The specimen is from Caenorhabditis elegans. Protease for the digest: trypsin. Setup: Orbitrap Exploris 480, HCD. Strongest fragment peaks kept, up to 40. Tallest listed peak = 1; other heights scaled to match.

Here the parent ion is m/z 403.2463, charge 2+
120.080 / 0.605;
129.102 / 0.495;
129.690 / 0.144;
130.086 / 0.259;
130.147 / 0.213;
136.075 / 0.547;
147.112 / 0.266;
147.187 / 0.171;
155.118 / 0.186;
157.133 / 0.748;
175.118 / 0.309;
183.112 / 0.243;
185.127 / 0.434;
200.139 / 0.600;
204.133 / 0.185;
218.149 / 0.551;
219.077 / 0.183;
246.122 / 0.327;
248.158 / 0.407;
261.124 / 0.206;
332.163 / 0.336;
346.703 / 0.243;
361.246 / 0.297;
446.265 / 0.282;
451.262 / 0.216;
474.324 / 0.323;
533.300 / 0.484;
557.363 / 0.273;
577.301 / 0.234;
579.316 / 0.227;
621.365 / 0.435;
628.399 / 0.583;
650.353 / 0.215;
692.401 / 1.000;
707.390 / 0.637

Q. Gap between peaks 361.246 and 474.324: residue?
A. A residue mass of 113.084, that of leucine or isoleucine (L/I), matches the observed gap of 113.078.

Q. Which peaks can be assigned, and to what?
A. 129.102: y_1-H2O | 130.086: y_1-NH3 | 147.112: y_1 | 157.133: a_2 | 185.127: b_2 | 248.158: y_2 | 332.163: b_3 | 346.703: y_6(2+) | 361.246: y_3 | 474.324: y_4 | 557.363: y_5-CH4SO | 621.365: y_5 | 628.399: y_6-CH4SO | 692.401: y_6

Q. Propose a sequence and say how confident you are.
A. LAM[Oxidation]LLTK
Confidence: 99%

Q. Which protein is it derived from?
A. RNA-binding protein RO60 (rop-1, Q27274), residues 236 to 242.